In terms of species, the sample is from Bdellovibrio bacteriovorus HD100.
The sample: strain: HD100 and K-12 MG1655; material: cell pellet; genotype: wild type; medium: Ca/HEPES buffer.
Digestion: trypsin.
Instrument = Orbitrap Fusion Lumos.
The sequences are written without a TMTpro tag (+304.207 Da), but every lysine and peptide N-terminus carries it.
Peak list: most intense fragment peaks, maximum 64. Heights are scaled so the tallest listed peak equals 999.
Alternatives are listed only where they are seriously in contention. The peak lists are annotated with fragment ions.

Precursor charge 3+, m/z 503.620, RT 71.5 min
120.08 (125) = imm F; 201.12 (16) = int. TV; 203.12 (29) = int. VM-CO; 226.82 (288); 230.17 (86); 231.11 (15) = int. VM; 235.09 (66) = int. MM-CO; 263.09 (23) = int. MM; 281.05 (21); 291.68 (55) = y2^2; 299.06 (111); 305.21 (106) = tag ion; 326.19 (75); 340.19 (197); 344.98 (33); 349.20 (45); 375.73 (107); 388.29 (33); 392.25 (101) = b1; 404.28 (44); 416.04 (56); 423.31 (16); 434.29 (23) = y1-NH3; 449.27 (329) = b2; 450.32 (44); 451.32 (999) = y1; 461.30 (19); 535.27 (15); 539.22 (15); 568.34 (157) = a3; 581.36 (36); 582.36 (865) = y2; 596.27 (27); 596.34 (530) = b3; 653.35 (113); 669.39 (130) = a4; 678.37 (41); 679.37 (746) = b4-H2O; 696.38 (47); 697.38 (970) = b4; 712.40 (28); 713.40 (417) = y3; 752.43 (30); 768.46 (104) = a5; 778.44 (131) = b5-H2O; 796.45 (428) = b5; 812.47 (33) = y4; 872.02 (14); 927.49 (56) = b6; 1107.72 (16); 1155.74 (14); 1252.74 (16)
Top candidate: SGFTVMMK (confidence 0.99)
Theoretical neutral mass: 1507.8388 Da
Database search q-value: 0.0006
Precursor neutral mass: 1507.838 Da